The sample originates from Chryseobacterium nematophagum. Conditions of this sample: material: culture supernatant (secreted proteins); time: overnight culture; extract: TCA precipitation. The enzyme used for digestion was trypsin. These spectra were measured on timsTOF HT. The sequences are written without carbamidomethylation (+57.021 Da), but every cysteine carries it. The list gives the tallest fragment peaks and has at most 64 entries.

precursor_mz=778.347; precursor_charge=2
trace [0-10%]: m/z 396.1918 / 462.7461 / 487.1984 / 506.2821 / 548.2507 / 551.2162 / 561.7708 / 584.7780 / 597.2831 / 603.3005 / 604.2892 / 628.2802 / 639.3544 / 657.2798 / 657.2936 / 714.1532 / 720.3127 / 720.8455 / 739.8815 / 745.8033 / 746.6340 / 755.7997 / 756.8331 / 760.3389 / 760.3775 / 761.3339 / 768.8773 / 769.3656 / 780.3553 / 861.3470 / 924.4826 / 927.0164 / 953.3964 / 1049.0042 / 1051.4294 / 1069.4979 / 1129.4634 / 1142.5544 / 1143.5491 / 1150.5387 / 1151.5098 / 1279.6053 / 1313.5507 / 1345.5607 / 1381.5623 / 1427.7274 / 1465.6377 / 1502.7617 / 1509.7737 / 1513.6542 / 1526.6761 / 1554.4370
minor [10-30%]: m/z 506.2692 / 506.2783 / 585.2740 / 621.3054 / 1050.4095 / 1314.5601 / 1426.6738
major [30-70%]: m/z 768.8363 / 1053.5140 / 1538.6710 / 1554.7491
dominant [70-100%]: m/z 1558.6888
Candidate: EIDEGEDEIHVDR
Probability correct: 0.90
Monoisotopic mass: 1554.6798 Da | Explained intensity: 4% | Bonds covered: 4 of 12 | Source protein: Class I SAM-dependent methyltransferase (D1632_04635, A0A3M7LCP4) | Protein's organism: Chryseobacterium nematophagum | Precursor neutral mass: 1554.679 Da | Residues the ladder does not order: E1-I2, D3-E4, G5-E8, I9-D12
Fragment ions:
y9 1069.4979
y11²⁺ 657.2798
y5 639.3544
b4 487.1984
y11 1313.5507
b12 1381.5623